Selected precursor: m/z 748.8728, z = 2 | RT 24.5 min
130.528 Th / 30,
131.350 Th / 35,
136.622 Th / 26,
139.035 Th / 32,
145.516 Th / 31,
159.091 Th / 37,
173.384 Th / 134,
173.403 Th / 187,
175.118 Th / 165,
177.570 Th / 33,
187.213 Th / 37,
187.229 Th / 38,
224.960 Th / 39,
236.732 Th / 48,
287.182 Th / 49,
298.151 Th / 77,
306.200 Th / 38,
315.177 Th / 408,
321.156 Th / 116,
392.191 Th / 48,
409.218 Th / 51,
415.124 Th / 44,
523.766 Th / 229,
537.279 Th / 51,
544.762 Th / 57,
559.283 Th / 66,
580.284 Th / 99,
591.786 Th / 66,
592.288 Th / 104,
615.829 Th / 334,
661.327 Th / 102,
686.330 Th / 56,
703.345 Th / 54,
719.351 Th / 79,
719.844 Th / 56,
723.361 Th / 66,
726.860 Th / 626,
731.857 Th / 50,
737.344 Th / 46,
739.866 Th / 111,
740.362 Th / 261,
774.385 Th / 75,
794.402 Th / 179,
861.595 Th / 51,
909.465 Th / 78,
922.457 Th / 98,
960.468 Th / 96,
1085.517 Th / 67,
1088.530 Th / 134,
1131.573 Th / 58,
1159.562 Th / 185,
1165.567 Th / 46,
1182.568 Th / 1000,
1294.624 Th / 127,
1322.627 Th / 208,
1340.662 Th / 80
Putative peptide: TGRPYQAWQAYR (confidence 99%)
Mods: none; Precursor error: -0.7 ppm; Explained intensity: 61%; Bond coverage: 9 of 11; From protein: SPBc2 prophage-derived glycosyltransferase SunS (sunS1, A0A0D8FWE2); Location: 50-61; Organism: Ferrimicrobium acidiphilum
Peaks accounted for: immonium W (159.091) | y(1) (175.118) | a(3) (287.182) | b(3)-NH3 (298.151) | b(3) (315.177) | y(2)-NH3 (321.156) | y(3)-NH3 (392.191) | y(3) (409.218) | y(4) (537.279) | b(9) 2+ (544.762) | b(10) 2+ (580.284) | y(9) 2+ (591.786) | y(10)-NH3 2+ (661.327) | b(6)-NH3 (686.330) | b(6) (703.345) | y(5) (723.361) | precursor-H2O 2+ (739.866) | precursor-NH3 2+ (740.362) | b(7) (774.385) | y(6) (794.402) | y(7) (922.457) | b(8) (960.468) | y(8) (1085.517) | b(9) (1088.530) | a(10) (1131.573) | b(10) (1159.562) | y(9) (1182.568) | a(11) (1294.624) | b(11) (1322.627)

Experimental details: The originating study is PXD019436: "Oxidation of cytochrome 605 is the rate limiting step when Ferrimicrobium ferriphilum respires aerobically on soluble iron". Sample source (organism): Ferrimicrobium acidiphilum DSM 19497. Recorded for this sample: run type: fraction series; strain: DSM 19497; material: cells; fraction: basic reverse phase fraction 10. Protease used: trypsin. Which instrument and fragmentation? Orbitrap Fusion and HCD.